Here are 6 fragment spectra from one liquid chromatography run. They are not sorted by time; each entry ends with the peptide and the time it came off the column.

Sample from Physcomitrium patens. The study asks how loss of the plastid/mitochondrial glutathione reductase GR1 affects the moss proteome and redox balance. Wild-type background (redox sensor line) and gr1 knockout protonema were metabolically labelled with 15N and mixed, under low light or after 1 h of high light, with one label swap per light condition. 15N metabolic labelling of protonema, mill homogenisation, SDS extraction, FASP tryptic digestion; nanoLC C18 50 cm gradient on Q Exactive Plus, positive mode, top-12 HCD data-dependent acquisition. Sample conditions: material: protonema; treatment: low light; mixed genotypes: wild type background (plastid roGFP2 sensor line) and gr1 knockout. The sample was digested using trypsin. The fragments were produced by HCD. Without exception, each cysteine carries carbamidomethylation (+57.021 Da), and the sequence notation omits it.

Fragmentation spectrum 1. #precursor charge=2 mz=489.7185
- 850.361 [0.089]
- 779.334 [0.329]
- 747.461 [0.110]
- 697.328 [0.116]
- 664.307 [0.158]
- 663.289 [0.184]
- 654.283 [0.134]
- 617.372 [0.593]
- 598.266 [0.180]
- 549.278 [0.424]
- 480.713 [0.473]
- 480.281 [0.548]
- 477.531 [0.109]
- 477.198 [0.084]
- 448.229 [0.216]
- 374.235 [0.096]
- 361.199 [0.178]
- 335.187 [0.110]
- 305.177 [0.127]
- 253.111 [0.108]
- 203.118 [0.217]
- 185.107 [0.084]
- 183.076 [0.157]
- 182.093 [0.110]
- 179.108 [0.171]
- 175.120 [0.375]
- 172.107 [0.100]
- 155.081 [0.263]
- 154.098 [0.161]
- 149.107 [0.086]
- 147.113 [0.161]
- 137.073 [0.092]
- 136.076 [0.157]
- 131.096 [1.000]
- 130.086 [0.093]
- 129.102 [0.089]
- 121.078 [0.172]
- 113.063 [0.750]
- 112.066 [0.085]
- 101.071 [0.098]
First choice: QADDTSWR
Certainty: 0.99
Annotated peaks: 480.713 = precursor-H2O++, 549.278 = y4+, 175.120 = y1+, 779.334 = y6+, 448.229 = y3+, 361.199 = y2+, 664.307 = y5+, 183.076 = b2-NH3+, 182.093 = b2-H2O+, 172.107 = a2+, 101.071 = a1+, 850.361 = y7+
tR = 46.8 min

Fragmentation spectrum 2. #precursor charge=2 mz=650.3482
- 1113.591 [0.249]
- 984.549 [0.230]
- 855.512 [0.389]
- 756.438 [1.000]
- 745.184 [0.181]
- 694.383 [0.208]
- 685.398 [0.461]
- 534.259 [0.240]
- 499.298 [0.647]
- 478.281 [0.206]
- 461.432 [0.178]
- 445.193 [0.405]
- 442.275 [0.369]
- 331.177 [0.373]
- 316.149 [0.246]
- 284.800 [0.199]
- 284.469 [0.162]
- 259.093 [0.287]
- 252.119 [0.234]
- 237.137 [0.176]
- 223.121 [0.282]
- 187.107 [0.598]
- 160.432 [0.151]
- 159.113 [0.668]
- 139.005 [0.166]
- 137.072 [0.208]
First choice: SVEEVASVGPGIR
Certainty: 0.99
Annotated peaks: 756.438 = y8+, 159.113 = a2+, 499.298 = y5+, 187.107 = b2+, 685.398 = y7+, 445.193 = b4+, 855.512 = y9+, 442.275 = y4+, 259.093 = int. EE, 1113.591 = y11+, 316.149 = b3+, 984.549 = y10+
tR = 102.4 min

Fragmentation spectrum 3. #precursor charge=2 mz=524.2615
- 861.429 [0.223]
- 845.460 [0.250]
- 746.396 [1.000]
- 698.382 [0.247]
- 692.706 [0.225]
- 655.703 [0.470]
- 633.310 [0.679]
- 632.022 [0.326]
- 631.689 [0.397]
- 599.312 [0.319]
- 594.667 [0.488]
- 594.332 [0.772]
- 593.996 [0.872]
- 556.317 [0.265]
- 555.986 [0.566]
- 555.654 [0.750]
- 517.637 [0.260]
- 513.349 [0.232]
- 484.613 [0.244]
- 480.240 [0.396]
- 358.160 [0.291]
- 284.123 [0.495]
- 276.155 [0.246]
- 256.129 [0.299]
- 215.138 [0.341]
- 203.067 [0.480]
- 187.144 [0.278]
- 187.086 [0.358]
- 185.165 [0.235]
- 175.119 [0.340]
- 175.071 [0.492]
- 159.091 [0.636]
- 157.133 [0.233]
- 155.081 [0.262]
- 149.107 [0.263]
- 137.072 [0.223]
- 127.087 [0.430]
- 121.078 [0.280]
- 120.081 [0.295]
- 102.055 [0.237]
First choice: DSVIDELEK
Certainty: 0.98
Annotated peaks: 746.396 = y6+, 633.310 = y5+, 284.123 = b3-H2O+, 175.071 = a2+, 203.067 = b2+, 358.160 = int. IDE, 845.460 = y7+, 276.155 = y2+, 102.055 = Imm-E
tR = 128.6 min

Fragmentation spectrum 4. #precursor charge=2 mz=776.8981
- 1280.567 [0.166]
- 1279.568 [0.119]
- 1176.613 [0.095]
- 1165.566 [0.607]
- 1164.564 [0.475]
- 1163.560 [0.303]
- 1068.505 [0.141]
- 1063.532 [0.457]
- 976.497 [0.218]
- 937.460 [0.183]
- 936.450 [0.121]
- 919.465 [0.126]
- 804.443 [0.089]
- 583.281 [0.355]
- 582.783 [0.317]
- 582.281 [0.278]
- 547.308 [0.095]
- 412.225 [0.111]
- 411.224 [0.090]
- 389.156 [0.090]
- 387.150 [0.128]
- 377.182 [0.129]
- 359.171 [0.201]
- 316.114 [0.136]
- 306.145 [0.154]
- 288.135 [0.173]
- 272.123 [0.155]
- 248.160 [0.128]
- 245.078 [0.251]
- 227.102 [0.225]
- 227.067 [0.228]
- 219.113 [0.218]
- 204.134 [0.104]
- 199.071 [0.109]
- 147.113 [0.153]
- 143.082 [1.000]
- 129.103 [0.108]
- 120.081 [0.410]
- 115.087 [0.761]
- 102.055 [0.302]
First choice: FASAISGN(+0.98)GSITLEGK
Certainty: 0.98
Annotated peaks: 1063.532 = y11+, 120.081 = Imm-F, 102.055 = Imm-E, 976.497 = y10+, 219.113 = b2+, 359.171 = b4-H2O+, 288.135 = b3-H2O+, 306.145 = b3+, 147.113 = y1+, 377.182 = b4+, 919.465 = y9+, 129.103 = y1-H2O+, 204.134 = y2+, 1176.613 = y12+, 547.308 = y5+, 804.443 = y8+
tR = 130.4 min

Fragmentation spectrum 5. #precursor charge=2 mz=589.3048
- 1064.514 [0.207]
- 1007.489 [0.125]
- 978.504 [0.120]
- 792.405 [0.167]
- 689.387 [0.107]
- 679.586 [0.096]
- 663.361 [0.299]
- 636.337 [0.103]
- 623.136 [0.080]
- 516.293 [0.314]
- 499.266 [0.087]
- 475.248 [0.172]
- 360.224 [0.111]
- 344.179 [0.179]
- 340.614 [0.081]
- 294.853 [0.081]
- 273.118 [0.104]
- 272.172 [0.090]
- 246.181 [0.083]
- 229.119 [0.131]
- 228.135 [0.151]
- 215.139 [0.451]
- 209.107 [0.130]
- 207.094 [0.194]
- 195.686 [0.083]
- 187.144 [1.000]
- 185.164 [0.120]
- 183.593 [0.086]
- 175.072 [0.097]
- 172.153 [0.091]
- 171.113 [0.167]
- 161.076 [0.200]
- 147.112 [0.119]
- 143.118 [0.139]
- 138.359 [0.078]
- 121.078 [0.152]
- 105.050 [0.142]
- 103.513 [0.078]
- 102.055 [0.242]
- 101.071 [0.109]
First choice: LGGSAEFPFPR
Certainty: 0.99
Annotated peaks: 516.293 = y4+, 663.361 = y5+, 102.055 = Imm-E, 1064.514 = y10+, 171.113 = b2+, 792.405 = y6+, 228.135 = b3+, 143.118 = a2+, 1007.489 = y9+, 273.118 = int. GGSA, 272.172 = y2+, 499.266 = y4-NH3+
tR = 133.9 min

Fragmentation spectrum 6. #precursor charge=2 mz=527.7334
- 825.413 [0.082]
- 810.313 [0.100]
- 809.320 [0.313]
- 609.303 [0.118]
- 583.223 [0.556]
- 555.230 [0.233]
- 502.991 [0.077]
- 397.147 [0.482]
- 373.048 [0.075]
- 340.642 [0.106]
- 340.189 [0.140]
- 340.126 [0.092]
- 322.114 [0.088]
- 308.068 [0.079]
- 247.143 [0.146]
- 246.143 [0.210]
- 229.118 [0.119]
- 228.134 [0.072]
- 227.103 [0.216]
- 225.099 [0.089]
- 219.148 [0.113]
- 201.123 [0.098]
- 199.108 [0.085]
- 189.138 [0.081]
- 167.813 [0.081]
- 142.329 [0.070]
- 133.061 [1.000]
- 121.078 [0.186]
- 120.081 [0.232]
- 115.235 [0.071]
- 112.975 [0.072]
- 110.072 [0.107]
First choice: DSHGWPELN
Certainty: 0.99
Annotated peaks: 133.061 = y1+, 583.223 = b5+, 397.147 = b4+, 809.320 = b7+, 555.230 = a5+, 227.103 = int. PE, 246.143 = y2+, 340.189 = int. PEL, 229.118 = y2-NH3+, 110.072 = Imm-H, 340.642 = b6++, 340.126 = b3+, 225.099 = int. SH, 322.114 = b3-H2O+, 199.108 = int. PE-CO, 228.134 = y2-H2O+
tR = 117.5 min